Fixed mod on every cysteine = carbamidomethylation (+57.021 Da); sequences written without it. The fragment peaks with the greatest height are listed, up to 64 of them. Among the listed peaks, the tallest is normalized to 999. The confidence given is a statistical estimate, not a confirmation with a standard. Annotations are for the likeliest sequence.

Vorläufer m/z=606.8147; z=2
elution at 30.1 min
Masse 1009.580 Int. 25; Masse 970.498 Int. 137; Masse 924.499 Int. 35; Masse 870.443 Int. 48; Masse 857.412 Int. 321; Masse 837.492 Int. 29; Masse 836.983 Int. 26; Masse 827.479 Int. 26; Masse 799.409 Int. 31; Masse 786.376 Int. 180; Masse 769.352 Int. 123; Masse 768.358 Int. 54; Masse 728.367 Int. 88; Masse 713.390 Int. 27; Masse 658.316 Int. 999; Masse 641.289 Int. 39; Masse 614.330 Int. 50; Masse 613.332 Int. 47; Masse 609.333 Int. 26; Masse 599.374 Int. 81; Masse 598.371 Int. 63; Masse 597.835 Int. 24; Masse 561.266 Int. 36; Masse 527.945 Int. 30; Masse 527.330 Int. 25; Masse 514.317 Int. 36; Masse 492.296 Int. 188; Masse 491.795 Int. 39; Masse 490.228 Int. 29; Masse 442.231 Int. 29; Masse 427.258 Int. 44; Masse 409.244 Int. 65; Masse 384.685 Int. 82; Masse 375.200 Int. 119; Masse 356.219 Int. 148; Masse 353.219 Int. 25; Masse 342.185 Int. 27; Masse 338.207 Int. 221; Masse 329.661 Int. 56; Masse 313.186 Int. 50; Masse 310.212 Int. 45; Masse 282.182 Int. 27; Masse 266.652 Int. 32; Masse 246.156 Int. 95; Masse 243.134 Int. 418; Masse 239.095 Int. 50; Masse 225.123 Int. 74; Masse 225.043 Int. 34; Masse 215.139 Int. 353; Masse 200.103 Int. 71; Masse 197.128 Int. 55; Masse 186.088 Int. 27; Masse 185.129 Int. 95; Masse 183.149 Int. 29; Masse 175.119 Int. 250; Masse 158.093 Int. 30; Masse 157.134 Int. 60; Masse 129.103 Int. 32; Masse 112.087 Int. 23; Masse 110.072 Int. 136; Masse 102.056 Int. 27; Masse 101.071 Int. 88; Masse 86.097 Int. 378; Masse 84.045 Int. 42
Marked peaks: y1 = 175.119, y2 = 246.156, y3 = 375.200, y4 = 490.228, y5 = 561.266, y6 = 658.316, y6++ = 329.661, y7 = 786.376, y8 = 857.412, y9 = 970.498, b2 = 243.134, b3 = 356.219, b4 = 427.258, y1-NH3 = 158.093, y6-NH3 = 641.289, y7-H2O = 768.358, y7-NH3 = 769.352, y7-H2O++ = 384.685, b2-H2O = 225.123, b3-H2O = 338.207, b4-H2O = 409.244, a1 = 102.056, a2 = 215.139, int(LA-CO) = 157.134, int(LA) = 185.129, int(AQ) = 200.103, int(LAQ) = 313.186, Imm-E-H2O = 84.045, Imm-L/I = 86.097, Imm-Q = 101.071, Imm-R-NH3 = 112.087
Proposed peptides:
- ELLAQPADEAR [0.99]
Share of listed intensity explained: 76%
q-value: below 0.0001
Source protein: Endopeptidase (FRAAL2215, Q0RNM2)
Protein positions: 35-45
Probably mixed in: MPLAAPAAQADR (2+, m/z 606.31): b3 = 342.185, y7 = 728.367, y8 = 799.409, y9 = 870.443

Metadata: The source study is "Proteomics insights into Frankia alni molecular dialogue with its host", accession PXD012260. Organism(s): Frankia alni ACN14a. Conditions of this sample: strain: ACN14a. Protein cleavage by trypsin. The mass spectrometer was Q Exactive.